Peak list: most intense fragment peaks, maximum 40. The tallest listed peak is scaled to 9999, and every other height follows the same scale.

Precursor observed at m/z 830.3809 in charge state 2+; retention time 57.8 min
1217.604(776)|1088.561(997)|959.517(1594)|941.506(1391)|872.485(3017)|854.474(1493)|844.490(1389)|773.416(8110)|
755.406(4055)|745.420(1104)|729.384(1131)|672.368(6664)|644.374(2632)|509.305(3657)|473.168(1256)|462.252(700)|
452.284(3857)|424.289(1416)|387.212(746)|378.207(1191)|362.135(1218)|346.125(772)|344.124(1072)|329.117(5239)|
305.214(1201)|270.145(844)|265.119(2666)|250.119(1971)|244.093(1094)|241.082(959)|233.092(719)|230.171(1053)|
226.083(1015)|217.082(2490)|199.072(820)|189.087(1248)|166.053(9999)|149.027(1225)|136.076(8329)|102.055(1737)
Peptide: (+304.21)-FGYTVSEENYM(+15.99)
P(correct): 0.99
Other possibilities: -
Formula: C68[13C]7H107N13[15N]2O25S
Backbone bonds with an ion: 10 of 10
Peptide ends: one end was not made by the enzyme
Residues the ladder does not order: none
Peak identities: 166.053 -> y1, 136.076 -> imm(Y), 773.416 -> b4, 672.368 -> b3, 329.117 -> y2, 755.406 -> b4-H2O, 452.284 -> b1, 509.305 -> b2, 872.485 -> b5, 265.119 -> y2-CH4SO, 644.374 -> a3, 217.082 -> internal SE, 102.055 -> imm(E), 959.517 -> b6, 854.474 -> b5-H2O, 424.289 -> a1, 941.506 -> b6-H2O, 844.490 -> a5, 189.087 -> internal SE-CO, 305.214 -> tag ion, 745.420 -> a4, 244.093 -> internal EN, 226.083 -> internal EN-H2O, 1088.561 -> b7, 199.072 -> internal SE-H2O, 1217.604 -> b8, 346.125 -> internal SEE

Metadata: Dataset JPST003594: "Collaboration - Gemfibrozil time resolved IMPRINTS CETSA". The sample was prepared from Homo sapiens. Protease for the digest: trypsin. These are HCD spectra acquired on Q Exactive.